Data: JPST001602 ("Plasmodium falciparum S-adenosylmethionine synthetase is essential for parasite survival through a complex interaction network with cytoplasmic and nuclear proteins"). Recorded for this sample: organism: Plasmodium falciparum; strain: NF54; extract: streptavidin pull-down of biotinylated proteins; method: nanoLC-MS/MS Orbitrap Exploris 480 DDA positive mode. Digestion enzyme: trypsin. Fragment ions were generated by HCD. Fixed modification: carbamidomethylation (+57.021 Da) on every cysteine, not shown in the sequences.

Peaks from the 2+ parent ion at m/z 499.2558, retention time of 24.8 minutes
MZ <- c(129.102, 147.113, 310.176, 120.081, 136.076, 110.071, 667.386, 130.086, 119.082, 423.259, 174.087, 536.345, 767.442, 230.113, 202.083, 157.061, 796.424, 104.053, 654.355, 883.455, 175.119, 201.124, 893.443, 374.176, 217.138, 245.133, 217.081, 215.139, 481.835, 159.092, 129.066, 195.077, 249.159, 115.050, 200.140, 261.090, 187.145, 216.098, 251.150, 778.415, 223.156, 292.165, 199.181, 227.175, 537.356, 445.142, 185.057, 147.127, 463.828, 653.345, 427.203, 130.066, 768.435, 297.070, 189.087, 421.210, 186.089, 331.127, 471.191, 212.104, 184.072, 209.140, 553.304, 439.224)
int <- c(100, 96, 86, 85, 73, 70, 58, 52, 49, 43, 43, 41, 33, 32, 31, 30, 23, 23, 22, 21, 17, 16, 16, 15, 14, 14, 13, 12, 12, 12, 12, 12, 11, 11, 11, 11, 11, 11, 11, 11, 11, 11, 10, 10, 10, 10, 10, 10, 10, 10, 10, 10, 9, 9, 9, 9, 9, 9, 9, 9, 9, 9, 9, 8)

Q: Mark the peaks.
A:
  104.05 immonium M
  129.10 y1-H2O
  130.09 y1-NH3
  136.08 immonium Y
  147.11 y1
  174.09 a2
  184.07 b2-H2O
  185.06 b2-NH3
  189.09 int SE-CO
  199.18 int LL-CO
  202.08 b2
  217.08 int SE
  217.14 int ML-CO
  227.18 int LL
  245.13 int ML
  261.09 int EM
  292.17 y2-H2O
  310.18 y2
  331.13 b3
  374.18 int EML
  423.26 y3
  445.14 b4-NH3
  536.35 y4
  667.39 y5
  778.42 y6-H2O
  796.42 y6
  883.46 y7

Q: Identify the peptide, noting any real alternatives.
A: NSEMLLYK
Chance of being right: 99%

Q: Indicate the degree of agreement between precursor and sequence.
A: The m/z should be 499.2548 in theory, so the error is +2.0 ppm.

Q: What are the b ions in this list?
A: b2 and b3.

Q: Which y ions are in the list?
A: y1, y2, y3, y4, y5, y6 and y7.

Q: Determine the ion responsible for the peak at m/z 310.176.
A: The peak at m/z 310.176 belongs to y2, i.e. the last 2 residues (YK), charge 1+.